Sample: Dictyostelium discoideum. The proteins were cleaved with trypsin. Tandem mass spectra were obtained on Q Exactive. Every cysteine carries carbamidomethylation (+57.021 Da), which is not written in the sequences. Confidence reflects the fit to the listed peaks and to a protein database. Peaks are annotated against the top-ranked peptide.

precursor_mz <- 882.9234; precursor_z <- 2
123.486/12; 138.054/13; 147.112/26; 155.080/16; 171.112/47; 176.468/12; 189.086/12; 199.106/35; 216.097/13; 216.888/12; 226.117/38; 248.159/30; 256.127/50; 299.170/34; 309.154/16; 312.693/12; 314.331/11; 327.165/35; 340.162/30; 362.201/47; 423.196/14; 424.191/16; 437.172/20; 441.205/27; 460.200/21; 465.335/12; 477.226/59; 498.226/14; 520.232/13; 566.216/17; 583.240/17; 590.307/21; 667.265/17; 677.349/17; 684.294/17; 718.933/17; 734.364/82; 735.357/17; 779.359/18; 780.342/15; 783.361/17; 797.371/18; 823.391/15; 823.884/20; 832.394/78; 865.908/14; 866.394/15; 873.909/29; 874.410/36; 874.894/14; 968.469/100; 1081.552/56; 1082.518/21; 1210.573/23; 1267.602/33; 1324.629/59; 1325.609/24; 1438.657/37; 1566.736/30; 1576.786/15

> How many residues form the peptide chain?
18 residues.

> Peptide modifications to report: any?
No, there is none to report.

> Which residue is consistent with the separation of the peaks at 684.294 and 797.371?
The two peaks differ by 113.077; this matches leucine or isoleucine (L/I), residue mass 113.084.

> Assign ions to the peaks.
147.112 = y1 +K; 248.159 = y2 +T; 362.201 = y3 +N; 477.226 = y4 +D; 590.307 = y5 +I; 677.349 = y6 +S; 734.364 = y7 +G; 968.469 = y9 +SF; 1081.552 = y10 +L; 1210.573 = y11 +E; 1267.602 = y12 +G; 1324.629 = y13 +G; 1438.657 = y14 +N; 1566.736 = y16 +GA; 832.394 = y17++ +P; 199.106 = b2 +TP; 256.127 = b3 +G; 327.165 = b4 +A; 441.205 = b5 +N; 498.226 = b6 +G; 684.294 = b8 +GE; 797.371 = b9 +L; 460.200 = y4-NH3; 823.391 = y17-H2O++; 823.884 = y17-NH3++; 309.154 = b4-H2O; 423.196 = b5-H2O; 667.265 = b8-NH3; 779.359 = b9-H2O; 780.342 = b9-NH3; 866.394 = b10-H2O; 171.112 = a2; 299.170 = a4; 873.909 = prec-H2O++; 874.410 = prec-NH3++; 155.080 = internal-PG; 216.097 = internal-NT; 226.117 = internal-PGA; 340.162 = internal-PGAN

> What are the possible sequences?
TPGANGGELSFGSIDNTK [near certain]

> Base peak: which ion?
m/z 968.469 is due to y9, that is, the last 9 residues (SFGSIDNTK), charge 1+.

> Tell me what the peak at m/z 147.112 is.
mz=147.112; ion=y1; description=the last residue (K), charge 1+

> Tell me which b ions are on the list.
b2, b3, b4, b5, b6, b8 and b9.